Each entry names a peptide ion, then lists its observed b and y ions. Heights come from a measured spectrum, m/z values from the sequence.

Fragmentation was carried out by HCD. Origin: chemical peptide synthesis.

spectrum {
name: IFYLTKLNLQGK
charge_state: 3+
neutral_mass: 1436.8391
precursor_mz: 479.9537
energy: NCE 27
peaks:
    1014.631:3.00 "y9"
    901.547:13.00 "y8"
    800.499:5.00 "y7"
    672.404:10.00 "y6"
    662.885:39.99 "y11++"
    589.351:100.00 "y10++"
    559.320:6.00 "y5"
    507.819:24.00 "y9++"
    451.277:18.99 "y8++"
    445.277:2.00 "y4"
    424.223:3.00 "b3"
    400.753:4.00 "y7++"
    332.193:3.00 "y3"
    261.160:18.99 "b2"
    204.134:8.00 "y2"
    147.113:2.00 "y1"
}

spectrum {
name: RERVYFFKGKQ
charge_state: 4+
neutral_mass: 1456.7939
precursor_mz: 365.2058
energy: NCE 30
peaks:
    851.452:6.67 "b6"
    704.384:3.33 "b5"
    607.356:5.00 "y5"
    592.322:11.66 "b9++"
    563.811:31.67 "b8++"
    541.320:1.67 "b4"
    508.782:15.00 "y8++"
    499.764:41.67 "b7++"
    460.288:28.34 "y4"
    437.916:45.00 "b10+++"
    426.230:100.00 "b6++"
    395.217:10.00 "b9+++"
    352.696:93.31 "b5++"
    332.193:41.67 "y3"
    286.151:3.33 "b2"
    275.171:8.33 "y2"
    271.164:18.33 "b4++"
    230.648:3.33 "y4++"
    221.630:21.67 "b3++"
    147.076:33.33 "y1"
}

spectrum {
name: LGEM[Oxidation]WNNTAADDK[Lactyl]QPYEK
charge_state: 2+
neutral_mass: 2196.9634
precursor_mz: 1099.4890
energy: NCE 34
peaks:
    1565.708:7.41 "y13"
    1451.665:5.63 "y12"
    1337.622:13.51 "y11"
    1236.574:13.71 "y10"
    1165.537:14.90 "y9"
    1094.500:11.37 "y8"
    979.473:11.83 "y7"
    864.446:11.05 "y6"
    747.313:6.20 "b6"
    664.330:4.31 "y5"
    536.271:100.00 "y4"
    447.191:12.85 "b4"
    439.219:8.57 "y3"
    300.155:16.28 "b3"
    276.155:14.26 "y2"
    171.113:3.56 "b2"
    147.113:3.53 "y1"
}

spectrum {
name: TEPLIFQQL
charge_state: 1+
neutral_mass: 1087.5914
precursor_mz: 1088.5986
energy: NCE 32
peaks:
    957.504:7.00 "b8"
    858.508:54.98 "y7"
    829.445:9.00 "b7"
    701.387:24.00 "b6"
    648.372:7.00 "y5"
    554.318:72.02 "b5"
    535.287:24.00 "y4"
    441.234:100.00 "b4"
    388.219:21.00 "y3"
    328.150:48.00 "b3"
    260.160:60.01 "y2"
    231.098:36.01 "b2"
    132.102:6.00 "y1"
}

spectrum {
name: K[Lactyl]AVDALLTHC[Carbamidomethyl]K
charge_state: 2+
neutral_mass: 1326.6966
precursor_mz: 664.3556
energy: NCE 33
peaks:
    486.256:15.55 "b4"
    371.229:82.23 "b3"
    272.160:100.00 "b2"
    147.113:61.47 "y1"
}

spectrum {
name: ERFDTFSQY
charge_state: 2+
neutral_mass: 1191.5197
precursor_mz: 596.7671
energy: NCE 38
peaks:
    1011.453:11.00 "b8"
    883.394:20.00 "b7"
    796.362:39.99 "b6"
    649.294:95.02 "b5"
    548.246:100.00 "b4"
    442.201:3.00 "b7++"
    433.219:5.00 "b3"
    397.172:1.00 "y3"
    325.151:2.00 "b5++"
    310.140:4.00 "y2"
    286.151:15.00 "b2"
    182.081:62.01 "y1"
}

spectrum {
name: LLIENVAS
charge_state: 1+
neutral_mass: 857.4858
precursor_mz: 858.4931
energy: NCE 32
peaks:
    753.451:2.00 "b7"
    682.413:22.00 "b6"
    583.345:17.00 "b5"
    469.302:18.99 "b4"
    390.198:2.00 "y4"
    340.259:24.00 "b3"
    276.155:2.00 "y3"
    227.175:100.00 "b2"
    177.087:2.00 "y2"
}

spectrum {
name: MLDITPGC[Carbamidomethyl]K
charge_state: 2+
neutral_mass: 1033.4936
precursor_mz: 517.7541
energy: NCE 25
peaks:
    903.460:23.00 "y8"
    790.376:100.00 "y7"
    675.349:18.01 "y6"
    574.291:3.00 "b5"
    562.265:26.00 "y5"
    473.243:3.00 "b4"
    461.218:33.01 "y4"
    452.234:3.00 "y8++"
    364.165:1.00 "y3"
    360.159:22.00 "b3"
    307.143:2.00 "y2"
    245.132:29.00 "b2"
    147.113:1.00 "y1"
}

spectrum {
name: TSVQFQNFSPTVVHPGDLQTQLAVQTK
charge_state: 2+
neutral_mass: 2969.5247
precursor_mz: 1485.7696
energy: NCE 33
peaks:
    1932.055:15.15 "y18"
    1634.886:15.97 "y15"
    1572.781:19.42 "b14"
    1535.818:32.32 "y14"
    1398.759:100.00 "y13"
    1129.658:16.61 "y10"
    1039.484:14.76 "b9"
    952.452:24.33 "b8"
    888.515:12.15 "y8"
    659.409:19.35 "y6"
    563.282:17.79 "b5"
    546.325:58.50 "y5"
    475.287:48.02 "y4"
    416.214:46.78 "b4"
    376.219:31.91 "y3"
    288.155:14.42 "b3"
    248.160:28.39 "y2"
}

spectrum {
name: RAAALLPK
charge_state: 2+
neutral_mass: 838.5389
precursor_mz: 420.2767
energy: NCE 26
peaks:
    596.388:100.00 "b6"
    483.304:24.00 "b5"
    370.220:3.00 "b4"
    357.250:2.00 "y3"
    244.166:71.00 "y2"
    147.113:7.00 "y1"
}

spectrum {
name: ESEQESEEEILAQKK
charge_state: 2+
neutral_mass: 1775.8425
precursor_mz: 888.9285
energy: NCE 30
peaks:
    1431.733:12.00 "y12"
    1374.591:2.00 "b12"
    1303.674:50.98 "y11"
    1190.469:8.00 "b10"
    1174.631:100.00 "y10"
    1087.599:32.01 "y9"
    1077.385:11.00 "b9"
    958.557:43.99 "y8"
    948.343:8.00 "b8"
    829.514:29.00 "y7"
    824.407:20.00 "y14++"
    819.300:3.00 "b7"
    780.891:23.00 "y13++"
    716.370:22.00 "y12++"
    700.472:30.00 "y6"
    690.258:6.00 "b6"
    652.341:9.00 "y11++"
    603.226:21.00 "b5"
    587.819:6.00 "y10++"
    587.388:68.02 "y5"
    474.303:75.00 "y4"
    474.183:18.99 "b4"
    403.266:29.00 "y3"
    346.124:13.00 "b3"
    275.208:37.01 "y2"
    217.082:17.00 "b2"
    147.113:18.01 "y1"
}

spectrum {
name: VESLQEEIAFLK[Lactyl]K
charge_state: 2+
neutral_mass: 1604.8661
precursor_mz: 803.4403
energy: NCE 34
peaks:
    1377.762:30.18 "y11"
    1290.730:13.20 "y10"
    1177.646:38.62 "y9"
    1049.588:64.65 "y8"
    920.545:38.43 "y7"
    815.378:5.54 "b7"
    791.503:32.32 "y6"
    686.336:4.28 "b6"
    678.419:71.63 "y5"
    607.381:69.87 "y4"
    557.293:4.94 "b5"
    460.313:54.10 "y3"
    429.234:5.25 "b4"
    347.229:96.63 "y2"
    316.150:77.05 "b3"
    229.118:100.00 "b2"
    147.113:28.27 "y1"
}

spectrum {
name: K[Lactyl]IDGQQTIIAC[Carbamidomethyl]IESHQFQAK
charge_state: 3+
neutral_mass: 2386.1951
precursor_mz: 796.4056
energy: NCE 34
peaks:
    1087.553:58.20 "y9"
    974.469:93.07 "y8"
    845.426:100.00 "y7"
    843.421:18.85 "b7"
    771.895:58.84 "b13++"
    758.394:44.02 "y6"
    742.373:91.06 "b6"
    621.336:57.13 "y5"
    614.314:16.61 "b5"
    544.280:11.61 "y9++"
    493.277:43.53 "y4"
    422.214:29.22 "b7++"
    379.701:14.36 "y6++"
    371.690:19.03 "b6++"
    346.208:16.99 "y3"
    314.207:75.83 "b2"
    218.150:63.43 "y2"
    147.113:43.24 "y1"
}

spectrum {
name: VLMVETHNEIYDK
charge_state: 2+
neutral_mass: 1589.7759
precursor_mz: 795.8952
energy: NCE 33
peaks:
    1148.522:17.60 "y9"
    1053.503:13.38 "b9"
    781.373:17.03 "y6"
    425.203:14.47 "y3"
    344.200:22.39 "b3"
    262.140:12.83 "y2"
    213.160:60.06 "b2"
    147.113:100.00 "y1"
}